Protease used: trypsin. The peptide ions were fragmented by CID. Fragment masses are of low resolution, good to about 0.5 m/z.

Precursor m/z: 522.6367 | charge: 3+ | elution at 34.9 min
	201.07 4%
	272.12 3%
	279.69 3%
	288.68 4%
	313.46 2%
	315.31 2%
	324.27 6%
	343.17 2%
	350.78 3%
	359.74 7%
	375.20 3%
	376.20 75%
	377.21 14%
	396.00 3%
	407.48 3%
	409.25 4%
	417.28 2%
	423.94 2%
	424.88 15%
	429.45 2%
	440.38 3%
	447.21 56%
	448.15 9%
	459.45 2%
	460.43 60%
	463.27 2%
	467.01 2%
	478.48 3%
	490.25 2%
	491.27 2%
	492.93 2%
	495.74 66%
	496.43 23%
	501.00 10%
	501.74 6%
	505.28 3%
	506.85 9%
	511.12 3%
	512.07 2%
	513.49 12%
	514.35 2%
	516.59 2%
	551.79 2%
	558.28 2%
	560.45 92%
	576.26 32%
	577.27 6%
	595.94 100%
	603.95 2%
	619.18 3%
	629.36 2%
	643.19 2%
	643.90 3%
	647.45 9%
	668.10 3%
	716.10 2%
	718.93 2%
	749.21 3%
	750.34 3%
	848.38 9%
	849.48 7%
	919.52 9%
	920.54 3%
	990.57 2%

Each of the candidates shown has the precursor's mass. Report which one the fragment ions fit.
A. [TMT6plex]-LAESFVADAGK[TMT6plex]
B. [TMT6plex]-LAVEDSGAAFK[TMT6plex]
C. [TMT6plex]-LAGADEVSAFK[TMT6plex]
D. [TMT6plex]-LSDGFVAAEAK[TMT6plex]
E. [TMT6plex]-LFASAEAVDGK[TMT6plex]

D, [TMT6plex]-LSDGFVAAEAK[TMT6plex].

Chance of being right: 0.99
Fragment annotation: 288.68 (y3++); 343.17 (b1); 359.74 (y5++); 375.20 (b5++); 376.20 (y1); 377.21 (y1 isotope); 409.25 (y6++); 424.88 (b6++); 447.21 (y2); 448.15 (y2 isotope); 460.43 (b7++); 495.74 (b8++); 560.45 (b9++); 576.26 (y3); 577.27 (y3 isotope); 595.94 (b10++); 629.36 (y4-H2O); 647.45 (y4); 848.38 (b6); 919.52 (b7); 920.54 (b7 isotope); 990.57 (b8)